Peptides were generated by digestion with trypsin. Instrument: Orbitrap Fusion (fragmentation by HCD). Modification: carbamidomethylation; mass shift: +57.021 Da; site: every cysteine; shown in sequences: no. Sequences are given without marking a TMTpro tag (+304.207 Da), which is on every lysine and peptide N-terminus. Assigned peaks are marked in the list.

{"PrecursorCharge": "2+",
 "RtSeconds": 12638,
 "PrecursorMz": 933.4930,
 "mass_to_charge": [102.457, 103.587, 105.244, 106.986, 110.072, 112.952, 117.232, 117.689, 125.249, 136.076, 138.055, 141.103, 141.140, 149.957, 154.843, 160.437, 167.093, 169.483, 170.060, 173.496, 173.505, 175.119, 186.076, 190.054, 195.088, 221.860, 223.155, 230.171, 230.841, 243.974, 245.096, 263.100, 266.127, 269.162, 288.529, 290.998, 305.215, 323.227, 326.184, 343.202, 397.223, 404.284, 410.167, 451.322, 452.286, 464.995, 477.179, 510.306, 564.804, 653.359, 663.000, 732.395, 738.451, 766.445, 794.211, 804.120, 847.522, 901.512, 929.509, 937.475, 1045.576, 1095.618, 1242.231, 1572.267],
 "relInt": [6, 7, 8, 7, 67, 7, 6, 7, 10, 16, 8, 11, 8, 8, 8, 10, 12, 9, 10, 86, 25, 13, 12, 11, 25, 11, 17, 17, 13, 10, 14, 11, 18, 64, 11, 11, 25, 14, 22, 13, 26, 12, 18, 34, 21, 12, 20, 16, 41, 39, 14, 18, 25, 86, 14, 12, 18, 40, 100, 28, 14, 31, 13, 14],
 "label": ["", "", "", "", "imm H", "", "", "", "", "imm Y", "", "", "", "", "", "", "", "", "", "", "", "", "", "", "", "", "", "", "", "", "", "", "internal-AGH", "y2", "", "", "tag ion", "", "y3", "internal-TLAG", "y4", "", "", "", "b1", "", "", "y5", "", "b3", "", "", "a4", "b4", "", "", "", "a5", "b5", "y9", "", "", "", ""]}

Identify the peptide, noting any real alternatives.
FSNLYPDNTLAGHI
Confidence: confident, 99%